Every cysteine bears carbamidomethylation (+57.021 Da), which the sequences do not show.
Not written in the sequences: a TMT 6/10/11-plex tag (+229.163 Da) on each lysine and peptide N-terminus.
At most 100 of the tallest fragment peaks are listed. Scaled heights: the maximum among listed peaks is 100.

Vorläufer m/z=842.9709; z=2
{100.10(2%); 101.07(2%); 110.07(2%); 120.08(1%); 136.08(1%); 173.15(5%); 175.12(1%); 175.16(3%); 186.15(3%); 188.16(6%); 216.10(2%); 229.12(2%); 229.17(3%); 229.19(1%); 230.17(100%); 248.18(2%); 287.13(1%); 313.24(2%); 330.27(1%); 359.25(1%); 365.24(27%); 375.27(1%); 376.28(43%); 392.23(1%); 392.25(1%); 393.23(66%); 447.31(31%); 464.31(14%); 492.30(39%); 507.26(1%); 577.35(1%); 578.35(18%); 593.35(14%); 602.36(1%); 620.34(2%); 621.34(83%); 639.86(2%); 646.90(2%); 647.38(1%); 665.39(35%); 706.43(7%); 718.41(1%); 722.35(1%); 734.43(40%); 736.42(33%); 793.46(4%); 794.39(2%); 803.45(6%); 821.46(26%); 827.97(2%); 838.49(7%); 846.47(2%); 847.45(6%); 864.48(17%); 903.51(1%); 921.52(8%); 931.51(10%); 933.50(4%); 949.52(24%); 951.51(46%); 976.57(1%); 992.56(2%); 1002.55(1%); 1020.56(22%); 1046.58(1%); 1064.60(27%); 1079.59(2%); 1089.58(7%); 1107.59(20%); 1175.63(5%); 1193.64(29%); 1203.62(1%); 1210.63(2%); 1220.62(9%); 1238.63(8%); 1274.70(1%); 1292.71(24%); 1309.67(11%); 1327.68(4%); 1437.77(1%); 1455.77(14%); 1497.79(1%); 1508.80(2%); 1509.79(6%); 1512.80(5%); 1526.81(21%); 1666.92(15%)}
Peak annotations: y1 +K (376.28), y2 +A (447.31), y3 +M (578.35), y4 +S (665.39), y5 +A (736.42), y6 +Q (864.48), y7 +S (951.51), y8 +L (1064.60), y9 +E (1193.64), y10 +V (1292.71), b1 +Y (393.23), b2 +V (492.30), b3 +E (621.34), b4 +L (734.43), b5 +S (821.46), b6 +Q (949.52), b7 +A (1020.56), b8 +S (1107.59), b9 +M (1238.63), b10 +A (1309.67), y1-NH3 (359.25), y4-H2O (647.38), y5-H2O (718.41), y6-H2O (846.47), y6-NH3 (847.45), y7-H2O (933.50), y8-H2O (1046.58), y9-H2O (1175.63), y10-H2O (1274.70), b5-H2O (803.45), b6-H2O (931.51), b7-H2O (1002.55), b8-H2O (1089.58), b9-H2O (1220.62), a1 (365.24), a2 (464.31), a3 (593.35), a4 (706.43), a5 (793.46), a6 (921.52), a7 (992.56), a8 (1079.59), a9 (1210.63), SQ internal (216.10), VE internal (229.12), SQA internal (287.13), immonium Q (101.07), immonium Y (136.08), whole tag (230.17)
Sequence: YVELSQASMAK - firm, 99%
Monoisotopic mass: 1683.9271 Da
Mass error: +0.1 ppm
Share of listed intensity explained: 87%
Cleavages seen: 10 of 10
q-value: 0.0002
Organism: Staphylococcus aureus
Observed mass: 1683.927 Da

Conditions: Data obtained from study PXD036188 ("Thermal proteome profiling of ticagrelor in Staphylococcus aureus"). This sample is of Staphylococcus aureus origin. Sample conditions: tmt mix: ticagrelor doses and temperatures (2D thermal proteome profiling). Cleaved with trypsin. Mass spectrometer: Q Exactive.